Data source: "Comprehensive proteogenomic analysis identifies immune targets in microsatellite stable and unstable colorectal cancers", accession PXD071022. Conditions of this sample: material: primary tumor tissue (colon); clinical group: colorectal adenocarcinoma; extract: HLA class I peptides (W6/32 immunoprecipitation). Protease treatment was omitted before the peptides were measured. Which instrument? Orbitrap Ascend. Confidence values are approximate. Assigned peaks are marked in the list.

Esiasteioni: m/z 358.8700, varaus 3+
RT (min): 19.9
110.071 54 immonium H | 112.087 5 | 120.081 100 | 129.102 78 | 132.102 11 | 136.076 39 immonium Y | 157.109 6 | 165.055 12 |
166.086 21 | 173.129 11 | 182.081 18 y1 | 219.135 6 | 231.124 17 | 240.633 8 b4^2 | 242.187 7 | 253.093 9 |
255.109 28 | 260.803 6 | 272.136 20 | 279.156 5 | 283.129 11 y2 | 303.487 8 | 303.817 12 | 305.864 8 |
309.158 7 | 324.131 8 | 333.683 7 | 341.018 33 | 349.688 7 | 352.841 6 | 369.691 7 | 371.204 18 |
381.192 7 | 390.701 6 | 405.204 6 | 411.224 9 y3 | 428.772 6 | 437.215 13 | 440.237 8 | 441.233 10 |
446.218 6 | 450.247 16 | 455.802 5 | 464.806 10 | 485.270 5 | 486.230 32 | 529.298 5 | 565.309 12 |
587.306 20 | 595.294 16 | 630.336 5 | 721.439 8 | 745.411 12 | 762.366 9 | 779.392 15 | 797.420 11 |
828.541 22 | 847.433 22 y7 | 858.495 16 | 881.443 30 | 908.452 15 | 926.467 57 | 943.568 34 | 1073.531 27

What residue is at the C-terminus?
Y (tyrosine).

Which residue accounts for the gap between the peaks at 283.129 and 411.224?
For a gap of 128.095, the match is lysine (K), with residue mass 128.095.

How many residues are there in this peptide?
Length: 9 residues.

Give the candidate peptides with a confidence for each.
1) VKHDALKTY (prob. 0.99)
Probably mixed in: DRVDHRQF (3+, m/z 358.18): y1 166.09, b2 272.14, b3 371.20, y3 450.25, b4 486.23, y4 587.31, b6 779.39